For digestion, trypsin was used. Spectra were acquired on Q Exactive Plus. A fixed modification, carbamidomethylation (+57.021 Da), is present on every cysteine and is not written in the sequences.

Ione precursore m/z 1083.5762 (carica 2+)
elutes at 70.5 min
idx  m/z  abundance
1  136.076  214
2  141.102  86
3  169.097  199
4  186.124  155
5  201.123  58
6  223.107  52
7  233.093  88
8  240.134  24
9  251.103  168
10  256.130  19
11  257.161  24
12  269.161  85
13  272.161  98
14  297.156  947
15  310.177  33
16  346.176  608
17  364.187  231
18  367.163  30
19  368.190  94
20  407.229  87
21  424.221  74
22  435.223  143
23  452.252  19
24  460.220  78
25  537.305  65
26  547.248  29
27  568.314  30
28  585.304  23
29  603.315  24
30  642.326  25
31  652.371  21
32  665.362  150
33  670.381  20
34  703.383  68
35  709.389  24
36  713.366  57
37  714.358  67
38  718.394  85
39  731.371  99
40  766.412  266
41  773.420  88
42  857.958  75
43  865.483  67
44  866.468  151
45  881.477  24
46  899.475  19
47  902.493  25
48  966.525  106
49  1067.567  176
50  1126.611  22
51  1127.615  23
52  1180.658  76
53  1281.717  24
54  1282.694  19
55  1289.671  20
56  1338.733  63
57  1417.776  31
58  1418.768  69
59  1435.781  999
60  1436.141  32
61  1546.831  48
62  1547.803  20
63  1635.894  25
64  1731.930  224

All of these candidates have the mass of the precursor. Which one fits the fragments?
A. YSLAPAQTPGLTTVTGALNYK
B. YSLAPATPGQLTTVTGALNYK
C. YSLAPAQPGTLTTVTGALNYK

C; YSLAPAQPGTLTTVTGALNYK. Matched fragment ions of the b and y series: 18 for A, 15 for B and 20 for C.

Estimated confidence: 99%
What each peak is:
1435.78	y14+
297.16	internal PAQ
346.18	b3-H2O+
766.41	y7+
364.19	b3+
1731.93	y17+
136.08	immonium Y
169.10	internal AP
1067.57	y10+
251.10	b2+
866.47	y17++
665.36	y6+
435.22	b4+
966.53	y9+
731.37	b7+
272.16	internal SLA
233.09	b2-H2O+
773.42	y15-H2O++
407.23	a4+
141.10	internal AP-CO
718.39	y14++
1180.66	y11+
857.96	y17-NH3++
424.22	y3+
1418.77	y14-NH3+
703.38	a7+
865.48	y8+
537.31	y4+
1338.73	y13+
201.12	internal SL
713.37	b7-H2O+
223.11	a2+
310.18	y2+
1417.78	y14-H2O+
240.13	internal APA
603.32	b6+
709.39	y14-H2O++
1281.72	y12+
585.30	b6-H2O+
256.13	internal PGT